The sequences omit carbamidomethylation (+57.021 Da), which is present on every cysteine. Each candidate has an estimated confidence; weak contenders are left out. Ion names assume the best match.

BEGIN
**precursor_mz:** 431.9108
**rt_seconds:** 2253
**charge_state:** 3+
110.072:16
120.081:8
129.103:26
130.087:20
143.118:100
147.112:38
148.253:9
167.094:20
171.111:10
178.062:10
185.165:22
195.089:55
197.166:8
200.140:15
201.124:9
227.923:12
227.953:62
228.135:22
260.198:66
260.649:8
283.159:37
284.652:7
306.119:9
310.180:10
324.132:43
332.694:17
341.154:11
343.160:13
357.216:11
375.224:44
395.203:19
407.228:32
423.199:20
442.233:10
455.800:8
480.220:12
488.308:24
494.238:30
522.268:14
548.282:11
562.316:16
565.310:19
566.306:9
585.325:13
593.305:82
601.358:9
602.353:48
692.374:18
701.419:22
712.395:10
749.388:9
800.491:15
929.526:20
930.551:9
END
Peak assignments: y1 +K at 147.112, y2 +L at 260.198, y3 +N(+0.98) at 375.224, y4 +I at 488.308, y5 +N at 602.353, y6 +V at 701.419, y7 +V at 800.491, y8 +E at 929.526, y10^2+ +GH at 562.316, b2 +GI at 171.111, b3 +G at 228.135, b5 +HE at 494.238, b6 +V at 593.305, b7 +V at 692.374, y1-18 at 129.103, y1-17 at 130.087, y3-18 at 357.216, y5-17 at 585.325, b8-17^2+ at 395.203, b11-18^2+ at 565.310, a2 at 143.118, a3 at 200.140, int(GH-28) at 167.094, int(GH) at 195.089, int(GHE-18) at 306.119, int(GHE) at 324.132, int(NIN(+0.98)) at 343.160, int(GHEV) at 423.199, int(EVVN) at 442.233, immonium H at 110.072
Proposed peptide: GIGHEVVNIN(+0.98)LK (very strong)
Modifications: deamidation on N10; Chemical formula: C57H96N16O18; From protein: Glutathione S-transferase omega (Gsto1, G5C8J3); Protein positions: 43-54; Species: Heterocephalus glaber; Neutral mass: 1292.711 Da

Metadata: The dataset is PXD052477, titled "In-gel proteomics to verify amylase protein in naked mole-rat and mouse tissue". Species listed for the study: Mus musculus and Heterocephalus glaber. Sample conditions: extract: in-gel tryptic digest. The peptides result from digestion with trypsin. The instrument was Orbitrap Exploris 480, and the fragmentation method was HCD.